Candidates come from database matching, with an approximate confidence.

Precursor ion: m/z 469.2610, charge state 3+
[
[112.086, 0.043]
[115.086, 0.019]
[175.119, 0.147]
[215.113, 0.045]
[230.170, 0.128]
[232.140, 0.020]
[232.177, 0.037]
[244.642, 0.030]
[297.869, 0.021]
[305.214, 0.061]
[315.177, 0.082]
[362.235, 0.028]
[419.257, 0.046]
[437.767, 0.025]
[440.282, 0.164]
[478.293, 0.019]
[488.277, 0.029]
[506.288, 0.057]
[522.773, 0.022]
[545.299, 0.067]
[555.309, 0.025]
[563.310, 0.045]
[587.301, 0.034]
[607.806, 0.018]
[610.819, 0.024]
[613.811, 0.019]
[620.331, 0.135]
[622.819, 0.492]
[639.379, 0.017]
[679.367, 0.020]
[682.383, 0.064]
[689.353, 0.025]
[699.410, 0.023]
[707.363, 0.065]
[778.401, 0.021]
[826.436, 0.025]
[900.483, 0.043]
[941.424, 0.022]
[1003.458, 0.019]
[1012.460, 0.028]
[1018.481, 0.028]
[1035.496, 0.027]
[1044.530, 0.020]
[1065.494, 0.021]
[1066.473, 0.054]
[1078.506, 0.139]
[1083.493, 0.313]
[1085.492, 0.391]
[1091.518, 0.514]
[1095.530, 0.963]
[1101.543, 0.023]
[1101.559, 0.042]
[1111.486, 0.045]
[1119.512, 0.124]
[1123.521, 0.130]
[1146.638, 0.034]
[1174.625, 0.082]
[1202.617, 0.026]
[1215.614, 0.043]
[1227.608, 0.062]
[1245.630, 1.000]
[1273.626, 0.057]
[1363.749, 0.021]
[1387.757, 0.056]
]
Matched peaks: imm(R-NH3) (112.086); y(1) (175.119); whole tag (305.214); b(1) (362.235); b(2) (419.257); a(3) (478.293); b(3)-H2O (488.277); b(3) (506.288); y(13)^2+ (522.773); b(4) (563.310); b(5) (620.331); y(11) (900.483); y(13) (1044.530)
First choice: [TMTpro]-GGSGGAGRGGAAAR
Est. probability: 60%
Alternative assignments: other 40%
Observed mass: 1404.761 Da

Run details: Derived from Mus musculus. Conditions of this sample: strain: C57BL/6J; genotype: wild type; mixed in run: ages 6, 15, 24 and 30 months. The digesting enzyme was trypsin. Instrument for these spectra: Orbitrap Fusion Lumos.